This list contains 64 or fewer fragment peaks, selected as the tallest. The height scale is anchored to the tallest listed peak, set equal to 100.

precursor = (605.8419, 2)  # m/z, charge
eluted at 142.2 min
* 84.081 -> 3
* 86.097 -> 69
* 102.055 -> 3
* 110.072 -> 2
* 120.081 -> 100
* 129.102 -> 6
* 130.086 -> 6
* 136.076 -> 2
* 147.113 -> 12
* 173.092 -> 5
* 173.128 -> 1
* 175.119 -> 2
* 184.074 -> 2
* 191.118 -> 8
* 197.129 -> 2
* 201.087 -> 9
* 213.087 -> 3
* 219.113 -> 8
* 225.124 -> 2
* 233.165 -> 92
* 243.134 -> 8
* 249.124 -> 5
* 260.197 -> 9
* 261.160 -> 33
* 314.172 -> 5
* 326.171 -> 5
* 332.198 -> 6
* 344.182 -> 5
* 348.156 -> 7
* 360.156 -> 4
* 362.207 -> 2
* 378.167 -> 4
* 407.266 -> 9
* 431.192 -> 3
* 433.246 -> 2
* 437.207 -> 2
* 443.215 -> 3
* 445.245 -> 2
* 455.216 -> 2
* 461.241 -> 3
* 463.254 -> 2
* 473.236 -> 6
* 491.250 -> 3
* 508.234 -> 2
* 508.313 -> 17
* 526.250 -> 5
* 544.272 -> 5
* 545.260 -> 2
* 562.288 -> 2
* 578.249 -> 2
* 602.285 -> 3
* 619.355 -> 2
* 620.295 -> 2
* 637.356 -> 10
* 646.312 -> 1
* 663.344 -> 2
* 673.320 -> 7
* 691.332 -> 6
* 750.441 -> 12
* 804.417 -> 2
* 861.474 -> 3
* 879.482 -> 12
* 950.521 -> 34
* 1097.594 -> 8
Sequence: LFAELETFIK (confidence 99%)
Formula: C59H91N11O16 | Monoisotopic mass: 1209.6645 Da | Mass error: +3.9 ppm | Backbone bonds with an ion: 9 of 9 | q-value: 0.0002 | Taxon: Caenorhabditis elegans | Precursor neutral mass: 1209.669 Da
Peaks accounted for:
* 84.081 -> 3 <immonium K-NH3>
* 86.097 -> 69 <immonium L/I>
* 102.055 -> 3 <immonium E>
* 110.072 -> 2 <unknown>
* 120.081 -> 100 <immonium F>
* 129.102 -> 6 <y(1)-H2O+>
* 130.086 -> 6 <y(1)-NH3+>
* 136.076 -> 2 <unknown>
* 147.113 -> 12 <y(1)+>
* 173.092 -> 5 <internal AE-CO>
* 173.128 -> 1 <unknown>
* 175.119 -> 2 <unknown>
* 184.074 -> 2 <unknown>
* 191.118 -> 8 <internal FA-CO>
* 197.129 -> 2 <unknown>
* 201.087 -> 9 <internal AE>
* 213.087 -> 3 <unknown>
* 219.113 -> 8 <internal FA>
* 225.124 -> 2 <internal EL-H2O>
* 233.165 -> 92 <a(2)+>
* 243.134 -> 8 <internal EL>
* 249.124 -> 5 <internal TF>
* 260.197 -> 9 <y(2)+>
* 261.160 -> 33 <b(2)+>
* 314.172 -> 5 <internal AEL>
* 326.171 -> 5 <internal LET-H2O>
* 332.198 -> 6 <b(3)+>
* 344.182 -> 5 <internal LET>
* 348.156 -> 7 <internal FAE>
* 360.156 -> 4 <internal ETF-H2O>
* 362.207 -> 2 <internal TFI>
* 378.167 -> 4 <internal ETF>
* 407.266 -> 9 <y(3)+>
* 431.192 -> 3 <unknown>
* 433.246 -> 2 <a(4)+>
* 437.207 -> 2 <unknown>
* 443.215 -> 3 <internal AELE>
* 445.245 -> 2 <unknown>
* 455.216 -> 2 <unknown>
* 461.241 -> 3 <b(4)+>
* 463.254 -> 2 <unknown>
* 473.236 -> 6 <unknown>
* 491.250 -> 3 <internal LETF>
* 508.234 -> 2 <unknown>
* 508.313 -> 17 <y(4)+>
* 526.250 -> 5 <unknown>
* 544.272 -> 5 <unknown>
* 545.260 -> 2 <unknown>
* 562.288 -> 2 <unknown>
* 578.249 -> 2 <unknown>
* 602.285 -> 3 <unknown>
* 619.355 -> 2 <unknown>
* 620.295 -> 2 <unknown>
* 637.356 -> 10 <y(5)+>
* 646.312 -> 1 <unknown>
* 663.344 -> 2 <unknown>
* 673.320 -> 7 <unknown>
* 691.332 -> 6 <unknown>
* 750.441 -> 12 <y(6)+>
* 804.417 -> 2 <b(7)+>
* 861.474 -> 3 <y(7)-H2O+>
* 879.482 -> 12 <y(7)+>
* 950.521 -> 34 <y(8)+>
* 1097.594 -> 8 <y(9)+>

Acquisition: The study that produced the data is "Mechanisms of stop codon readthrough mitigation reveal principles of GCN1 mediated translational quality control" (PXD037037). The study covers Caenorhabditis elegans and Homo sapiens. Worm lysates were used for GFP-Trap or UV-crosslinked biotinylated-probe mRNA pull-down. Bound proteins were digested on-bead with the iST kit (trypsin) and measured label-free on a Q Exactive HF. The digest was prepared with trypsin. Data were collected with HCD fragmentation on Q Exactive HF.